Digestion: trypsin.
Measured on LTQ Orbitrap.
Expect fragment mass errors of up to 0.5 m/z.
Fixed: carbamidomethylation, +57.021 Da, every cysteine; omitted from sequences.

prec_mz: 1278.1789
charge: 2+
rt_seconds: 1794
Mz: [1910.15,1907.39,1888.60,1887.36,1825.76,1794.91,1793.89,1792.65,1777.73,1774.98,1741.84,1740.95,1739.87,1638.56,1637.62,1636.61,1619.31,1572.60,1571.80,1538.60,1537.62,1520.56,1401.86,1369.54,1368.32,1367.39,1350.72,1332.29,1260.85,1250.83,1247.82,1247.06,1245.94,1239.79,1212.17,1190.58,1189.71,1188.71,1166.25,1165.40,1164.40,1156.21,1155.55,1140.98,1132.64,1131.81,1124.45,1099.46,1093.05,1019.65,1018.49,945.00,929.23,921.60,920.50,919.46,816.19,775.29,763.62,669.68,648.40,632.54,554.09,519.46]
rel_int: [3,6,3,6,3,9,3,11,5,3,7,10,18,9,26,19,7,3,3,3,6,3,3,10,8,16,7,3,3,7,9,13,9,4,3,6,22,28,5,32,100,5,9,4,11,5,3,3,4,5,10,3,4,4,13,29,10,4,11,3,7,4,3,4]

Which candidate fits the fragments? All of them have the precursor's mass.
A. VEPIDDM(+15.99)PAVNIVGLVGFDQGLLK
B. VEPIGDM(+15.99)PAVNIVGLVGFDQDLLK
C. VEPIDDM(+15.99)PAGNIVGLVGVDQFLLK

Pick C, VEPIDDM(+15.99)PAGNIVGLVGVDQFLLK.

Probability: 0.99
Marked peaks: 554.09 [b5], 648.40 [y5], 763.62 [y6], 816.19 [b7], 919.46 [y8], 920.50 [y8+i], 1018.49 [y9], 1019.65 [y9+i], 1131.81 [y10], 1155.55 [b11], 1164.40 [y22²⁺], 1188.71 [y11], 1189.71 [y11+i], 1367.39 [b13], 1368.32 [b13+i], 1520.56 [b15-NH3], 1537.62 [b15], 1538.60 [b15+i], 1571.80 [y15], 1636.61 [b16], 1739.87 [y17], 1740.95 [y17+i], 1774.98 [b18-H2O], 1792.65 [b18]